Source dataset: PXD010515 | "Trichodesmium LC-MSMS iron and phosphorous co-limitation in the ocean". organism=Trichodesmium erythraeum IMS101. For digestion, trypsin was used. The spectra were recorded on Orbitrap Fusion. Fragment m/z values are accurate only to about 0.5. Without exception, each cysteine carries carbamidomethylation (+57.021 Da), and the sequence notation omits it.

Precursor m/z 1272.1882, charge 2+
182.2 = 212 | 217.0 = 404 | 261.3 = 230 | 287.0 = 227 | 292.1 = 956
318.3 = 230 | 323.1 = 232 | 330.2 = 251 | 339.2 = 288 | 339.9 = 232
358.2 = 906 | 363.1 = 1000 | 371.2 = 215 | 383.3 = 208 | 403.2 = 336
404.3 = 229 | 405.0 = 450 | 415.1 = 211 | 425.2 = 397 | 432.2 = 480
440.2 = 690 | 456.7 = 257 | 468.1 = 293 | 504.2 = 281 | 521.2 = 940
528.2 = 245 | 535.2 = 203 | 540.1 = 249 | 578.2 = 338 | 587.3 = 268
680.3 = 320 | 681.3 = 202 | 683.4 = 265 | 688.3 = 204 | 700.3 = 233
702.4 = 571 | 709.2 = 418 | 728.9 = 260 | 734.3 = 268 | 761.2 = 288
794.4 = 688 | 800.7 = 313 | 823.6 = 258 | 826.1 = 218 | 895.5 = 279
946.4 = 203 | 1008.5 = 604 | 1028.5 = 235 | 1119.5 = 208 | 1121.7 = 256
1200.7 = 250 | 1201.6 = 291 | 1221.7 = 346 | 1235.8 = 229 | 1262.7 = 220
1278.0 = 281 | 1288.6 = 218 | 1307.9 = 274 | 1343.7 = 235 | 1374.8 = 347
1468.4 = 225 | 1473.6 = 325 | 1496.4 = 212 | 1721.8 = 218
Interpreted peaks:
b3	363.1
b2	292.1
b5	521.2
y5	440.2
y9	794.4
y11	1008.5
b4-18	432.2
b11-17	1201.6
b5-17	504.2
y10	895.5
y12	1121.7
b11-18	1200.7
y17(2+)	826.1
y4	383.3
y6-18	535.2
Best hit: YQASAQPFLVLGM(ox)LITGLALGHAGV - fairly high, 90%
PTMs: oxidation on M13
Molecular formula: C117H187N29O32S
Mass error: +0.0 ppm
Observed mass: 2542.362 Da
Order not fixed by the main ion series: Y1-Q2, S4-A5, Q6-F8, L9-M13, G17-L20, H22-V25